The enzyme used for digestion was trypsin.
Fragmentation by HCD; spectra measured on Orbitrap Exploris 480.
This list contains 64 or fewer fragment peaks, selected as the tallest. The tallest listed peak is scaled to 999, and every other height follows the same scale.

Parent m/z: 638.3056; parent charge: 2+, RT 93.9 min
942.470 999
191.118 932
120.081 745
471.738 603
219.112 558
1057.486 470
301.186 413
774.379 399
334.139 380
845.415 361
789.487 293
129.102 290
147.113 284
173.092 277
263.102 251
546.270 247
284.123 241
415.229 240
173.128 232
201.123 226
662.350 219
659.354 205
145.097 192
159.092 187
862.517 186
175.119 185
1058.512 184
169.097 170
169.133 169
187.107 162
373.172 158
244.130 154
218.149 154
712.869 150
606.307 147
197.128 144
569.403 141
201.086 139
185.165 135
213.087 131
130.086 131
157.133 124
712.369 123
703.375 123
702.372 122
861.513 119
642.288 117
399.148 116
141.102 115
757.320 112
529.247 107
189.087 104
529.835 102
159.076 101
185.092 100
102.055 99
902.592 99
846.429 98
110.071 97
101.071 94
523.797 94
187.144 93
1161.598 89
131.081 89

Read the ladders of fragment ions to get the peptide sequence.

Precursor m/z = 638.3056, charge = 2+, neutral mass = 1274.597 Da.

Reading the y ions from the C-terminus, with water plus a proton (19.018) as the start:
y1 147.113: +128.095 = K
y3 301.186: +154.073 = a mass that would fit G + P
y4 415.229: +114.043 = N
y5 546.270: +131.041 = M
y6 659.354: +113.084 = L/I
y7 774.379: +115.025 = D
y8 845.415: +71.036 = A
y9 942.470: +97.055 = P
The last y ion falls 333.13 short of MH+, which corresponds to a mass that would fit F + W, or M(+15.99) + W

b series (read from the N-terminus; start 1.007, a proton):
b2 219.112: +218.105 = a mass that would fit A + F
b3 334.139: +115.027 = D

Result: <218.105>DPADLMN<154.073>K, incomplete where a mass is shown. L is written for L/I.

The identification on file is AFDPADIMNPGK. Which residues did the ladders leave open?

218.105 Da is AF, whose residues add up to 218.106.
154.073 Da is PG, whose residues add up to 154.074.
Peptide mass: 1274.597 Da (calculated).

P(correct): 99%
Matched peaks:
- immonium F, 120.081
- y1-H2O, 129.102
- y1-NH3, 130.086
- int(PA-CO), 141.102
- y1, 147.113
- int(PA), 169.097
- int(DP-CO), 185.092
- y2-NH3, 187.107
- a2, 191.118
- int(DP), 213.087
- b2, 219.112
- int(FD), 263.102
- int(DPA), 284.123
- y3, 301.186
- b3, 334.139
- int(DPAD), 399.148
- y4, 415.229
- y9(2+), 471.738
- y10(2+), 529.247
- y5, 546.270
- int(PADIMN), 642.288
- y6, 659.354
- y7, 774.379
- y8, 845.415
- y9, 942.470
Further peaks fit a co-eluting peptide: TAAEIGYPVLIK/2 at m/z 637.87, with b2 173.092, b3 244.130, b4 373.172, y5 569.403, y7 789.487